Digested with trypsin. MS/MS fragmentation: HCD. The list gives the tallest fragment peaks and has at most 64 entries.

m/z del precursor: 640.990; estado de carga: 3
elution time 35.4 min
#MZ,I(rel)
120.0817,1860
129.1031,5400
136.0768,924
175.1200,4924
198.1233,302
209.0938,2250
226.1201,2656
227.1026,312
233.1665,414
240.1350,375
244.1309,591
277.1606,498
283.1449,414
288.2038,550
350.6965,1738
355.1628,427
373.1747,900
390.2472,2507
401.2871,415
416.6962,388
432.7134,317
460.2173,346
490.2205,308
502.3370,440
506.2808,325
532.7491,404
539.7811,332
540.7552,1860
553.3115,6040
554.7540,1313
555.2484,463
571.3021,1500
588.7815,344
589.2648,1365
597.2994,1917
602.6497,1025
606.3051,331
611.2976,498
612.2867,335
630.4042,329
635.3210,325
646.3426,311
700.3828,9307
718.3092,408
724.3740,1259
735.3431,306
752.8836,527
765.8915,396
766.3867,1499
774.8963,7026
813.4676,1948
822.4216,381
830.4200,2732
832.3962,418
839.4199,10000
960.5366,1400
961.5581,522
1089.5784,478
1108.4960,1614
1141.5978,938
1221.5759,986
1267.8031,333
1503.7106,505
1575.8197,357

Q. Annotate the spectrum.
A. 175.1200 = y1 | 390.2472 = y3 | 553.3115 = y4 | 277.1606 = y4(2+) | 700.3828 = y5 | 350.6965 = y5(2+) | 813.4676 = y6 | 960.5366 = y7 | 1089.5784 = y8 | 724.3740 = y11(2+) | 774.8963 = y12(2+) | 839.4199 = y13(2+) | 602.6497 = y14(3+) | 244.1309 = b2 | 373.1747 = b3 | 416.6962 = b7(2+) | 1108.4960 = b9 | 554.7540 = b9(2+) | 1221.5759 = b10 | 611.2976 = b10(2+) | 765.8915 = y12-H2O(2+) | 766.3867 = y12-NH3(2+) | 830.4200 = y13-H2O(2+) | 226.1201 = b2-H2O | 227.1026 = b2-NH3 | 355.1628 = b3-H2O | 635.3210 = precursor-NH3(3+) | 460.2173 = int. TSRD | 120.0817 = imm. F | 136.0768 = imm. Y

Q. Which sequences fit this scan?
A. DKETSRDEFIFYSKR
Probability: 99%